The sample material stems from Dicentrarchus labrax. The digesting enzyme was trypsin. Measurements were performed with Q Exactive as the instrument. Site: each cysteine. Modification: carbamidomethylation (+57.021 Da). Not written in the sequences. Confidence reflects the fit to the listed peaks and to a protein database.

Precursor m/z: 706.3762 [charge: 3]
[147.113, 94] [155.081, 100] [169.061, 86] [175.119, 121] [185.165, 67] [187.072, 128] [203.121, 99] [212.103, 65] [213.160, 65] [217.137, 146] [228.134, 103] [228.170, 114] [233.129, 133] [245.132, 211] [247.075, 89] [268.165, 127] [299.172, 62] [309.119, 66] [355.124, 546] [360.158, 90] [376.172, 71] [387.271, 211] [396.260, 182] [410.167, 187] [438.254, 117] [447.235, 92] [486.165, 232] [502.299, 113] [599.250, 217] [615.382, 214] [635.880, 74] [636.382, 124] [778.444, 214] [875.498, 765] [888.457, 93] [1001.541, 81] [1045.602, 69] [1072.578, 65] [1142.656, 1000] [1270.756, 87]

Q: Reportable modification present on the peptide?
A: Negative.

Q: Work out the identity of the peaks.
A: 175.119 [y1]; 387.271 [y3]; 502.299 [y4]; 615.382 [y5]; 778.444 [y6]; 875.498 [y7]; 438.254 [y7^2+]; 1045.602 [y9]; 1142.656 [y10]; 1270.756 [y11]; 635.880 [y11^2+]; 187.072 [b2]; 169.061 [b2-18]; 355.124 [b4-18]; 486.165 [b5-18]; 599.250 [b6-18]; 155.081 [internal PG]; 185.165 [internal IV-28]; 213.160 [internal IV]; 217.137 [internal ML-28]; 228.170 [internal VK]; 245.132 [internal ML]; 247.075 [internal DM]; 268.165 [internal PGL]; 360.158 [internal DML]; 376.172 [internal MLM]; 396.260 [internal KPGL]

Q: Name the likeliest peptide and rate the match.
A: EGADMLMVKPGLPYLDIVR
ID confidence: firm, 99%